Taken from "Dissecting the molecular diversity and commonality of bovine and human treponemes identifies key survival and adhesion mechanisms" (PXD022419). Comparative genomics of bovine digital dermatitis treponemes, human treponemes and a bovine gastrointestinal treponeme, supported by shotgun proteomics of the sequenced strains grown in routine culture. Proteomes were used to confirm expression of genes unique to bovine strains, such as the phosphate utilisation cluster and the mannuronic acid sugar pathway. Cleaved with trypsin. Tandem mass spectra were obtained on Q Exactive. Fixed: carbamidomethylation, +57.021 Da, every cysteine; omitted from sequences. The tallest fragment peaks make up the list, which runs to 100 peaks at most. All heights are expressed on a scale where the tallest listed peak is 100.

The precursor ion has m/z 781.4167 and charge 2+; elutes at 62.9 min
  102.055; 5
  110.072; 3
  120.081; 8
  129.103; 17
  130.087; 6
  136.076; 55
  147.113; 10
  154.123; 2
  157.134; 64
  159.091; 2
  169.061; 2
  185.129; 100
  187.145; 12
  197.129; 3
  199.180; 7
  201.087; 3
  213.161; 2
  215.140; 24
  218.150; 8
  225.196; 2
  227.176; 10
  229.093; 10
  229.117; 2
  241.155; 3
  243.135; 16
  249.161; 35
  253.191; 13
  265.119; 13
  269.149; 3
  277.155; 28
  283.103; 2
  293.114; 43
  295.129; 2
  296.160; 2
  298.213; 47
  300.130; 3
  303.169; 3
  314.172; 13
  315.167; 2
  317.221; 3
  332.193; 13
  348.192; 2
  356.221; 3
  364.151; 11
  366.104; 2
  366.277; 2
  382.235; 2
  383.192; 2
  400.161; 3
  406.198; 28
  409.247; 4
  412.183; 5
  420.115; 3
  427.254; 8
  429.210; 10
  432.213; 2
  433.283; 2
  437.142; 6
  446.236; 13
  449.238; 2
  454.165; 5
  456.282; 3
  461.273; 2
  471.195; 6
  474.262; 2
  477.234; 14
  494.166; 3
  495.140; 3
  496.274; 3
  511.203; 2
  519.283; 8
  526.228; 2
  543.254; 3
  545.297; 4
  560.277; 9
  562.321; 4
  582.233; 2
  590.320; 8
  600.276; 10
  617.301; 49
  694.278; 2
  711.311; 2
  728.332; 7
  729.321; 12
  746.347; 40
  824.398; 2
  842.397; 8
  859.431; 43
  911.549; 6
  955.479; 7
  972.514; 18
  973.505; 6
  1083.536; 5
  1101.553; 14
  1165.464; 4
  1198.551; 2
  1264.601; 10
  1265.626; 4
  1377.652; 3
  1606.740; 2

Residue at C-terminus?
The residue is lysine (K).

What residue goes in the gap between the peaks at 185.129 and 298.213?
The gap amounts to 113.084; the matching residue is leucine or isoleucine (L/I) at residue mass 113.084.

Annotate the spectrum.
147.113 y1 | 218.150 y2 | 332.193 y3 | 446.236 y4 | 560.277 y5 | 617.301 y6 | 746.347 y7 | 859.431 y8 | 972.514 y9 | 1101.553 y10 | 185.129 b2 | 298.213 b3 | 461.273 b4 | 590.320 b5 | 129.103 y1-18 | 130.087 y1-17 | 315.167 y3-17 | 429.210 y4-17 | 543.254 y5-17 | 600.276 y6-17 | 728.332 y7-18 | 729.321 y7-17 | 842.397 y8-17 | 955.479 y9-17 | 1083.536 y10-18 | 157.134 a2 | 433.283 a4 | 562.321 a5 | 199.180 LL-28 internal | 215.140 EI-28 internal | 227.176 LL internal | 229.093 NN internal | 243.135 EI internal | 249.161 LY-28 internal | 265.119 YE-28 internal | 277.155 LY internal | 293.114 YE internal | 300.130 NNA internal | 356.221 EIL internal | 400.161 GNNN internal | 406.198 LYE internal | 519.283 LLYE internal | 102.055 imm. E | 136.076 imm. Y

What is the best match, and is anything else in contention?
ALLYEILEGNNNAK (prob. 0.99)